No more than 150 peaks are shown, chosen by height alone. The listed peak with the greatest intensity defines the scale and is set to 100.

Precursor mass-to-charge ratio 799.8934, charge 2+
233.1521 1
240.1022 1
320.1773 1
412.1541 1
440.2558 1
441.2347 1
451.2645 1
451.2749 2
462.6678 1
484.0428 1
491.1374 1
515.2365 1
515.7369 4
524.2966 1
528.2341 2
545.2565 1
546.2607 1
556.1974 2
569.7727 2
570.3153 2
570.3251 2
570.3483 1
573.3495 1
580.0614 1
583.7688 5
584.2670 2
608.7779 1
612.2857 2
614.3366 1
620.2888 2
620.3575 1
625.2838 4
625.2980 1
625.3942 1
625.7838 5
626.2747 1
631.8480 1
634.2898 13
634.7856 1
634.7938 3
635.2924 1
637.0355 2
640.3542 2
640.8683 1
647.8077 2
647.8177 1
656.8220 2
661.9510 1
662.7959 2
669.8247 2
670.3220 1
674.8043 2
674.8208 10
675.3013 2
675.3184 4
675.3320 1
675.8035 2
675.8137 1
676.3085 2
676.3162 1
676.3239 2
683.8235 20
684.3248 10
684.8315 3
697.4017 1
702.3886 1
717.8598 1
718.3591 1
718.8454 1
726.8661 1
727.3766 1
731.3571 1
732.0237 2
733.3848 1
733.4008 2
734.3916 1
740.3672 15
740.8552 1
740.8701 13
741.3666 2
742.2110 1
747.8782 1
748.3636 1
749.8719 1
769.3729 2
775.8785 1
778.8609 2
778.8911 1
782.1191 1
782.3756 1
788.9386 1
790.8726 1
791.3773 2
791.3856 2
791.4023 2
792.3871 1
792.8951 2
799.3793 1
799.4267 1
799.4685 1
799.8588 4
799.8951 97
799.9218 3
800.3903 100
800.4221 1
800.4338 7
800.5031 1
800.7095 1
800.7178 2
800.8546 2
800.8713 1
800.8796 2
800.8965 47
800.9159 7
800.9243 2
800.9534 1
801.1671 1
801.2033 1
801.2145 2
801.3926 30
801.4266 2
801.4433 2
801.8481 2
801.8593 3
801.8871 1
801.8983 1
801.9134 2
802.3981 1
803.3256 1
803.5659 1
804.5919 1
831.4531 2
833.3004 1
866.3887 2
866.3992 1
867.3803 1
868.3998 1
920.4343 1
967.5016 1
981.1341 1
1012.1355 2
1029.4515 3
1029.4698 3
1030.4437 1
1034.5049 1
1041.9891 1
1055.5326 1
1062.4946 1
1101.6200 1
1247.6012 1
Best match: RAMADSPHYHTVLT - confident, 99%
Modified residues: none; Elemental formula: C69H107N21O21S; Monoisotopic mass: 1597.7671 Da; Mass error: +3.2 ppm; Explained intensity: 57%; Bonds covered: 8 of 13; Protein: Cystathionine beta-synthase (Cbs, Q91WT9); Protein positions: 55-68; Measured neutral mass: 1597.772 Da
Fragment assignments: 233.1521: y(2)+; 515.2365: b(9)++; 528.2341: b(5)-NH3+; 545.2565: b(5)+; 570.3251: y(5)+; 583.7688: b(10)++; 584.2670: b(10)++ isotope; 625.2838: b(11)-H2O++; 625.7838: b(11)-NH3++; 634.2898: b(11)++; 634.7856: b(11)++ isotope; 634.7938: b(11)++ isotope; 635.2924: b(11)++ 2nd isotope; 674.8208: b(12)-H2O++; 675.3013: b(12)-NH3++; 675.3184: b(12)-H2O++ isotope; 675.8035: b(12)-NH3++ isotope; 675.8137: b(12)-H2O++ 2nd isotope; 676.3085: b(12)-NH3++ 2nd isotope; 676.3162: b(12)-H2O++ 3rd isotope; 683.8235: b(12)++; 684.3248: b(12)++ isotope; 684.8315: b(12)++ 2nd isotope; 731.3571: b(13)-H2O++; 733.3848: y(6)+; 740.3672: b(13)++; 740.8701: b(13)++ isotope; 741.3666: b(13)++ 2nd isotope; 790.8726: prec-H2O++; 791.3773: prec-NH3++; 799.8951: prec++; 800.3903: prec++ isotope; 866.3887: b(8)+; 967.5016: y(8)+; 1029.4515: b(9)+

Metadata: Species: Mus musculus. Conditions of this sample: material: liver; extract: endogenous peptide extract. Proteolytic digestion was not part of the sample preparation. Measurements were performed with timsTOF HT as the instrument.